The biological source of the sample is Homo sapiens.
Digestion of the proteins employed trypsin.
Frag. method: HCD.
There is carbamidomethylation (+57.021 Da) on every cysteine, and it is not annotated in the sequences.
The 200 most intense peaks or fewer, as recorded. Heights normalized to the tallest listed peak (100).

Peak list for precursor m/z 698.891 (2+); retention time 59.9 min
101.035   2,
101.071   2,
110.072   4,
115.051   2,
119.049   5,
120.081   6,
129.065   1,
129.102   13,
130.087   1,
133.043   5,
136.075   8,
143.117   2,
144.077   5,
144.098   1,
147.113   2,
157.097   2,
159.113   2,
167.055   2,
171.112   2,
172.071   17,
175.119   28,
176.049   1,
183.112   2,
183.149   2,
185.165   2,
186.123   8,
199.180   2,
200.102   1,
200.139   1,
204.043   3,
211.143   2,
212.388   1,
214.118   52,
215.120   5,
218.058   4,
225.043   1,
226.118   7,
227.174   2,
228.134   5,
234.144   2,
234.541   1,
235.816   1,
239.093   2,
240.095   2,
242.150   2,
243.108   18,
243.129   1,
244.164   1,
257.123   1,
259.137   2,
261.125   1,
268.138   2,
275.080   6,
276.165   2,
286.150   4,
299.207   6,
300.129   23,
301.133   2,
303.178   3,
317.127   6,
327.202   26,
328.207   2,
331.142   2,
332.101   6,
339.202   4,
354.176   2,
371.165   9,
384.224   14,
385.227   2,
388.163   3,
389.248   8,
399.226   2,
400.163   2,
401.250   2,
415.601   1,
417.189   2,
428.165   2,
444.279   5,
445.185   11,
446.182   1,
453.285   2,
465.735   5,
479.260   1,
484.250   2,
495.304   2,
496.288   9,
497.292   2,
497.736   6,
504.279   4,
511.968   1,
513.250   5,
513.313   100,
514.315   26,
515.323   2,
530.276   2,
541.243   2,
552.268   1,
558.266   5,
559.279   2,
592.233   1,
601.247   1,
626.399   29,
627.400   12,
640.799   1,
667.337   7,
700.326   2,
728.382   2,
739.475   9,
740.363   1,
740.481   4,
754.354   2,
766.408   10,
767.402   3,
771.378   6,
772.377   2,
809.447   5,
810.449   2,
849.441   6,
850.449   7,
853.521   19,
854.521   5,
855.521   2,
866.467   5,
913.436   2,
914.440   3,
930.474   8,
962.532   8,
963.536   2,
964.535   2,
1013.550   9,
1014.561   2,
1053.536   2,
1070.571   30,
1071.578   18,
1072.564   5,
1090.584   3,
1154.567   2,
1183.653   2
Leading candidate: [+43.0058]-GLLGCNIIPLQR
Probability: 99%
Runners-up: none found
Modified residues: carbamylation on the N-terminus | Molecular formula: C60H105N19O17S | Calculated mass: 1395.7657 Da | Cleavages seen: 10 of 11
Fragment ions: 513.313 -> y4, 214.118 -> b2, 1070.571 -> y9, 626.399 -> y5, 175.119 -> y1, 514.315 -> y4 isotope, 327.202 -> b3, 853.521 -> y7, 1071.578 -> y9 isotope, 384.224 -> b4, 627.400 -> y5 isotope, 445.185 -> LGCN internal, 739.475 -> y6, 1013.550 -> y8, 496.288 -> y4-NH3, 186.123 -> a2, 299.207 -> a3, 332.101 -> GCN internal, 275.080 -> CN internal, 771.378 -> b7, 215.120 -> b2 isotope, 228.134 -> NI internal, 854.521 -> y7 isotope, 133.043 -> C(cam) immonium, 286.150 -> y2-NH3, 339.202 -> PLQ internal, 740.481 -> y6 isotope, 218.058 -> GC internal, 388.163 -> CNI internal, 303.178 -> y2, 171.112 -> LG internal, 183.149 -> IP-CO internal, 754.354 -> b7-NH3, 199.180 -> LL-CO internal, 1014.561 -> y8 isotope, 331.142 -> LGC internal, 497.292 -> y4-NH3 isotope, 101.035 -> b1, 385.227 -> b4 isotope, 1053.536 -> y9-NH3, 328.207 -> b3 isotope, 211.143 -> IP internal, 227.174 -> LL internal, 143.117 -> LG-CO internal, 495.304 -> y4-H2O, 515.323 -> y4 2nd isotope, 855.521 -> y7 2nd isotope, 242.150 -> LQ internal, 1183.653 -> y10, 772.377 -> b7 isotope, 101.071 -> Q immonium, 200.139 -> NI-CO internal